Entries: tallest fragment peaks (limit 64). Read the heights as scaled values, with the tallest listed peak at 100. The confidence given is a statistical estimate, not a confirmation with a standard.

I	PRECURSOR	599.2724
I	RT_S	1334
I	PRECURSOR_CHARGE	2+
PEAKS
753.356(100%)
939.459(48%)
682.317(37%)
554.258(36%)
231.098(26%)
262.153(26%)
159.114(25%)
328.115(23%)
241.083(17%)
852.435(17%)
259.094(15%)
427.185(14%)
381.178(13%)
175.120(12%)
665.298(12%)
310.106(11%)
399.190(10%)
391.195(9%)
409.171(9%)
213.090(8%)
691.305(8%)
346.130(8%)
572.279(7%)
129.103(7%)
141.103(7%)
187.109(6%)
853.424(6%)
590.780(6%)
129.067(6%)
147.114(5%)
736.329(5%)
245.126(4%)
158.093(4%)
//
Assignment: EESVAQYESR
Estimated confidence: 99%
Runners-up: none
PTMs: none
Molecular formula: C49H76N14O21
Bonds covered: 8 of 9
Observed mass: 1196.530 Da
Residues whose order the peaks leave open: none
Peak assignments: y1-NH3 = 158.093 | internal SV-CO = 159.114 | y1 = 175.120 | internal SV = 187.109 | a2 = 231.098 | b2-H2O = 241.083 | y2-NH3 = 245.126 | b2 = 259.094 | y2 = 262.153 | b3-H2O = 328.115 | b3 = 346.130 | y3 = 391.195 | b4-H2O = 427.185 | y4 = 554.258 | y5-NH3 = 665.298 | y5 = 682.317 | y6-NH3 = 736.329 | y6 = 753.356 | y7 = 852.435 | y8 = 939.459

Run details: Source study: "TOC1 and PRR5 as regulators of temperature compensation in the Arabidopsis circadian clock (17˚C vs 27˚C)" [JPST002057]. The sample derives from Arabidopsis thaliana. Protein cleavage by trypsin. The mass spectrometer used was Orbitrap Exploris 480, with HCD as the fragmentation method.